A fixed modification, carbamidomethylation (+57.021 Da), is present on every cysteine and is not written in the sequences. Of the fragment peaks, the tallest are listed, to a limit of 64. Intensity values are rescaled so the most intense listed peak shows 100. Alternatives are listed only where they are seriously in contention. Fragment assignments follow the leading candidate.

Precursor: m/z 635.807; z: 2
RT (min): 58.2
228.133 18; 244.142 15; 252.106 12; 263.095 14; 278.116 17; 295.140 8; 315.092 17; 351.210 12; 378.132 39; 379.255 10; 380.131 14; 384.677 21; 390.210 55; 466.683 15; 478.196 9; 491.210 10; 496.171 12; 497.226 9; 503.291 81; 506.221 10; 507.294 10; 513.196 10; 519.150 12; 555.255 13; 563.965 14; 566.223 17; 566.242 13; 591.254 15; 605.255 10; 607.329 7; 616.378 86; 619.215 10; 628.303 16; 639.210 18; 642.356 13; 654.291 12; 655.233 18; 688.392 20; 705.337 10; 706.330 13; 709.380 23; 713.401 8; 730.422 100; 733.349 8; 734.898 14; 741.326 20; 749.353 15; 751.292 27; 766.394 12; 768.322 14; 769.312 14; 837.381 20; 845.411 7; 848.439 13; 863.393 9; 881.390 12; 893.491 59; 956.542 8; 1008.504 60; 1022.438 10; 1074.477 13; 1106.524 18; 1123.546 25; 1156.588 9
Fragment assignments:
730.42	y(7)+
616.38	y(6)+
503.29	y(5)+
1008.50	y(9)+
893.49	y(8)+
390.21	y(4)+
378.13	b(3)+
751.29	b(6)-NH3+
1123.55	y(10)+
228.13	int NL
655.23	b(5)+
1106.52	y(10)-NH3+
278.12	int YN
244.14	y(2)-H2O+
768.32	b(6)+
881.39	b(7)+
506.22	int DYNL
863.39	b(7)-H2O+
713.40	y(7)-NH3+
Sequence: FDDYNLLGASR (99%)
Modified residues: none
Theoretical neutral mass: 1269.5990 Da
Explained intensity: 53%
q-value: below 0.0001
Source protein: TonB-linked outer membrane protein, SusC/RagA family (SAMN05444388_1248, A0A1M5W6C8)
Location: 768-778
Protein's organism: Flavobacterium johnsoniae
Precursor neutral mass: 1269.599 Da
Order not fixed by the main ion series: G8-R11

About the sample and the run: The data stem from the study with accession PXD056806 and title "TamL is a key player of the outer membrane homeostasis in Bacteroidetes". The sample material stems from Flavobacterium johnsoniae. Proteolytic enzyme: trypsin. Instrument: timsTOF Pro.